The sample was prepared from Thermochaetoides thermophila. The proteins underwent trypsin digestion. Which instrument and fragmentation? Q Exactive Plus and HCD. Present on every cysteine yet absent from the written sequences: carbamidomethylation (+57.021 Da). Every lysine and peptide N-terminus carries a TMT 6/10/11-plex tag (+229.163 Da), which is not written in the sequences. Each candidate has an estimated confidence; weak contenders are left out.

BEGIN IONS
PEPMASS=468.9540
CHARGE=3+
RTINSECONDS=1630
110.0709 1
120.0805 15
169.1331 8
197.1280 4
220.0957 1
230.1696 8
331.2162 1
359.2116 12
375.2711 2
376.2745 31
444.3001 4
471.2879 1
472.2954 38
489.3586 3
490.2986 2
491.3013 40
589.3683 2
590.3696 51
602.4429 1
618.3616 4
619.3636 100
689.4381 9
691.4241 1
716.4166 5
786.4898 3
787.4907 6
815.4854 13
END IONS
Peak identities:
m/z 376.2745: y1 +K
m/z 491.3013: y2 +D
m/z 590.3696: y3 +V
m/z 689.4381: y4 +V
m/z 786.4898: y5 +P
m/z 359.2116: b1 +E
m/z 472.2954: b2 +L
m/z 619.3636: b3 +F
m/z 716.4166: b4 +P
m/z 815.4854: b5 +V
m/z 331.2162: a1
m/z 444.3001: a2
m/z 787.4907: a5
m/z 169.1331: internal-PV-28
m/z 197.1280: internal-PV
m/z 120.0805: immonium F
m/z 230.1696: cleaved tag
Possible identities:
- ELFPVVDK: near certain, 99%
PTMs: only the fixed ones
Monoisotopic mass: 1403.8430 Da
Explained intensity: 95%
Bond coverage: 7 of 7
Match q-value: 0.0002
Protein: Putative very-long-chain protein (CTHT_0040520, G0SA02)
Residues: 561-568
Observed mass: 1403.840 Da
Order taken from the database: none